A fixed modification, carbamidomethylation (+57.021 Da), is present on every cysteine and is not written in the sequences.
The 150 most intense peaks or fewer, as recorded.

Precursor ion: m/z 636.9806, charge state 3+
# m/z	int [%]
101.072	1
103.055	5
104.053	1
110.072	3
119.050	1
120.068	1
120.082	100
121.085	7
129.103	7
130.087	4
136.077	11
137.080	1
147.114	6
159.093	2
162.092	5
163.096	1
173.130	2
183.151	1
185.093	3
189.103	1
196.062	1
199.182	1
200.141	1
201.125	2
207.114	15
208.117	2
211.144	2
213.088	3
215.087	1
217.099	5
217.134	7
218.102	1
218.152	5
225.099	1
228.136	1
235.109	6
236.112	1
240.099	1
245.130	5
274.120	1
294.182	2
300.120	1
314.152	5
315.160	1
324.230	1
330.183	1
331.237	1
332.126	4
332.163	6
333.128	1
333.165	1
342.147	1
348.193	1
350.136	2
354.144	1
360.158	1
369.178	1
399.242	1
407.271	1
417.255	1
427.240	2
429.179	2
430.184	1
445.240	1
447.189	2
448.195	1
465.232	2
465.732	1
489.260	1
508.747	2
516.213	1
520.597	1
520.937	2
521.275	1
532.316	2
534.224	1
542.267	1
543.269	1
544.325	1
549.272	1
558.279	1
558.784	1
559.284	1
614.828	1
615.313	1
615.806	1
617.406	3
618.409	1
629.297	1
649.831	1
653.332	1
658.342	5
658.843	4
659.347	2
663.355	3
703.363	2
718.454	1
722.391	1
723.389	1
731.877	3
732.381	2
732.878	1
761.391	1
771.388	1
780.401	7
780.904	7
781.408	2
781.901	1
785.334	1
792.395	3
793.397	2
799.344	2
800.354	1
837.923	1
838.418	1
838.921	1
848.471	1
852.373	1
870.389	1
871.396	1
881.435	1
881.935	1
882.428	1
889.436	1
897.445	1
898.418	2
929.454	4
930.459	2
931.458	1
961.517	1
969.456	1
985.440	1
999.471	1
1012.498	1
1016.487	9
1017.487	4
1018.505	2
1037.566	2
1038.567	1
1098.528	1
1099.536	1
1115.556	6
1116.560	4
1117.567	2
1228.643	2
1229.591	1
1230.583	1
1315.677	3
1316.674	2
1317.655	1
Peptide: FSDPFSIVSHEMSNLAK, probability 0.99
PTMs: none
Chemical formula: C85H129N21O27S
Theoretical neutral mass: 1907.9087 Da
Precursor mass error: +5.9 ppm
Share of listed intensity explained: 77%
Bonds covered: 15 of 16
Source protein: Trans-hexaprenyltranstransferase (CAALFM_CR00570WA, A0A1D8PRR4)
Location: 47-63
Precursor neutral mass: 1907.920 Da
Stretches of unproven order: S13-N14
Identified fragments: 104.053 imm(M) | 110.072 imm(H) | 120.082 imm(F) | 121.085 imm(F) iso1 | 129.103 y1-H2O | 130.087 y1-NH3 | 147.114 y1 | 185.093 internal DP-CO | 200.141 y2-H2O | 201.125 y2-NH3 | 207.114 a2 | 208.117 a2 iso1 | 213.088 internal DP | 217.099 b2-H2O | 217.134 internal PF-CO | 218.102 b2-H2O iso1 | 218.152 y2 | 225.099 internal SH | 228.136 internal NL | 235.109 b2 | 236.112 b2 iso1 | 245.130 internal PF | 300.120 internal SDP | 314.152 internal PFS-H2O | 330.183 internal FSI-H2O | 331.237 y3 | 332.126 b3-H2O | 332.163 internal PFS | 333.128 b3-H2O iso1 | 333.165 internal PFS iso1 | 348.193 internal FSI | 350.136 b3 | 354.144 internal SHE | 360.158 internal DPF | 429.179 b4-H2O | 430.184 b4-H2O iso1 | 447.189 b4 | 448.195 b4 iso1 | 465.232 y8^2 | 465.732 y8^2 iso1 | 508.747 y9^2 | 532.316 y5 | 549.272 y10-H2O^2 | 558.279 y10^2 | 558.784 y10^2 iso1 | 559.284 y10^2 iso2 | 614.828 y11^2 | 649.831 y12-NH3^2 | 658.342 y12^2 | 658.843 y12^2 iso1 | 659.347 y12^2 iso2 | 663.355 y6 | 731.877 y13^2 | 732.381 y13^2 iso1 | 732.878 y13^2 iso2 | 771.388 y14-H2O^2 | 780.401 y14^2 | 780.904 y14^2 iso1 | 781.408 y14^2 iso2 | 792.395 y7 | 793.397 y7 iso1 | 837.923 y15^2 | 838.418 y15^2 iso1 | 838.921 y15^2 iso2 | 881.435 y16^2 | 881.935 y16^2 iso1 | 929.454 y8 | 930.459 y8 iso1 | 931.458 y8 iso2 | 999.471 y9-NH3 | 1016.487 y9 | 1017.487 y9 iso1 | 1098.528 y10-NH3 | 1099.536 y10-NH3 iso1 | 1115.556 y10 | 1116.560 y10 iso1 | 1117.567 y10 iso2 | 1228.643 y11 | 1315.677 y12 | 1316.674 y12 iso1

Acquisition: The sample was taken from Candida albicans. Experimental condition: material: isolated mitochondria; extract: FASP trypsin digest. The digesting enzyme was trypsin. Precursors were fragmented using HCD; instrument: LTQ Orbitrap Elite.